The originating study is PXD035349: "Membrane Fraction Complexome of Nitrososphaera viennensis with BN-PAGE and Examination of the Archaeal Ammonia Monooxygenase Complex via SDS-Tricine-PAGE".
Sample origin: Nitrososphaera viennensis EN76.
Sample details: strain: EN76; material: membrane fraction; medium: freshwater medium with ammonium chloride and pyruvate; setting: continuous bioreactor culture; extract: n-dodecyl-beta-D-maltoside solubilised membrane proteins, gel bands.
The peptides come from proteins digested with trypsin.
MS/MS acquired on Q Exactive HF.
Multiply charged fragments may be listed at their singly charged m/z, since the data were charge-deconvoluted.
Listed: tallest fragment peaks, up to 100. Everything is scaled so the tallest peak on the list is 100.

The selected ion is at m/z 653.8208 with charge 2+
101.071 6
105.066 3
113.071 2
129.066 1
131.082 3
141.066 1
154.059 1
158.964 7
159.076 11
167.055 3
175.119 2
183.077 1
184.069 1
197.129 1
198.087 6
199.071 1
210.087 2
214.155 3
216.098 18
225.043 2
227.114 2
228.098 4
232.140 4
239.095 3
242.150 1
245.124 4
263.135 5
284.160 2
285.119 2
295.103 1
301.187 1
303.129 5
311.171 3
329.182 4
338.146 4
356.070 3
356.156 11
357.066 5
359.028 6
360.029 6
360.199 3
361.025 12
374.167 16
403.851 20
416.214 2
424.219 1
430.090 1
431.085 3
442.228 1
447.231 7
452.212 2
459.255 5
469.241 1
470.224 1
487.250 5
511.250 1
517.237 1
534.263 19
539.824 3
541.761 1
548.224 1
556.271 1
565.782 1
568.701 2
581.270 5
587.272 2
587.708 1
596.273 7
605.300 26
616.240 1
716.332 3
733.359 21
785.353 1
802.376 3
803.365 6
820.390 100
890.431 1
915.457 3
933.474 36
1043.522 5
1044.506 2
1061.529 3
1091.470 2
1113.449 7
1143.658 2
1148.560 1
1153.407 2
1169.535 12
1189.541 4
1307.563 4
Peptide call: ASSQISQASSQGR
Assignment confidence: confident, 99%
Could also be: -
Mods: none
Calculated monoisotopic mass: 1305.6273 Da
Share of listed intensity explained: 68%
Bond coverage: 11 of 12
From protein: Putative Uncharacterized membrane-associated protein (NVIE_015120, A0A060HRC9)
Location: 278-290
Organism: Nitrososphaera viennensis
Precursor neutral mass: 1305.627 Da
Residues whose order the peaks leave open: A1-S2
Marked peaks:
175.12 y1
232.14 y2
360.20 y3
447.23 y4
534.26 y5
605.30 y6
733.36 y7
820.39 y8
933.47 y9
1061.53 y10
1148.56 y11
159.08 b2
374.17 b4
487.25 b5
517.24 y5-NH3
716.33 y7-NH3
802.38 y8-H2O
803.37 y8-NH3
915.46 y9-H2O
1043.52 y10-H2O
1044.51 y10-NH3
565.78 y11-H2O^2
141.07 b2-H2O
228.10 b3-H2O
356.16 b4-H2O
469.24 b5-H2O
470.22 b5-NH3
556.27 b6-H2O
131.08 a2
459.26 a5
198.09 internal SQ-H2O
214.16 internal QI-CO
216.10 internal SQ
242.15 internal QI
285.12 internal SSQ-H2O
303.13 internal SSQ
311.17 internal SQI-H2O
329.18 internal SQI
416.21 internal SSQI
101.07 immonium Q